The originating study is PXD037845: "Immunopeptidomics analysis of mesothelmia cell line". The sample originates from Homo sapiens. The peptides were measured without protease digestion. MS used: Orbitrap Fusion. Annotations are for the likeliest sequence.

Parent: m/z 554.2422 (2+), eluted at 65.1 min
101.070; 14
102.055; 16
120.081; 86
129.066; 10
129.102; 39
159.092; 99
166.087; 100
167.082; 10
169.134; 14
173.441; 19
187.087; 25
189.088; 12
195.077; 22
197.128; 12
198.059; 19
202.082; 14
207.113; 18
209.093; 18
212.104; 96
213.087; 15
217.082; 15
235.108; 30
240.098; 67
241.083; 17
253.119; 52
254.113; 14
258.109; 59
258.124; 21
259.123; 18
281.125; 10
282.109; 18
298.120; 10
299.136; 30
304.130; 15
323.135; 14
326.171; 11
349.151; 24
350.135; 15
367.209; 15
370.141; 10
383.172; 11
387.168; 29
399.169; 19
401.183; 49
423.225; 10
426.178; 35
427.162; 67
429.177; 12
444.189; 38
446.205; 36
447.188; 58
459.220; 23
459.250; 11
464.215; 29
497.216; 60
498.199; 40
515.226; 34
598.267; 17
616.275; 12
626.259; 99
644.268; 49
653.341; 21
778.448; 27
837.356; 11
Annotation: {"166.087": "y1", "253.119": "y2", "464.215": "y4", "258.109": "b2", "444.189": "b3", "515.226": "b4", "644.268": "b5", "235.108": "y2-H2O", "349.151": "y3-H2O", "350.135": "y3-NH3", "446.205": "y4-H2O", "447.188": "y4-NH3", "240.098": "b2-H2O", "241.083": "b2-NH3", "426.178": "b3-H2O", "427.162": "b3-NH3", "497.216": "b4-H2O", "498.199": "b4-NH3", "626.259": "b5-H2O", "837.356": "b7-H2O", "101.070": "a1", "616.275": "a5", "202.082": "internal-NS", "212.104": "internal-PN", "258.124": "internal-WA", "281.125": "internal-PNS-H2O", "299.136": "internal-PNS", "387.168": "internal-EWA", "102.055": "immonium E", "120.081": "immonium F", "159.092": "immonium W"}
Peptide candidates:
- QEWAEPNSF [99%]
Molecular formula: C50H66N12O17 | Theoretical neutral mass: 1106.4669 Da | Precursor error: +2.7 ppm | Intensity explained: 70% | Neutral mass: 1106.470 Da | Residues whose order the peaks leave open: Q1-E2, P6-N7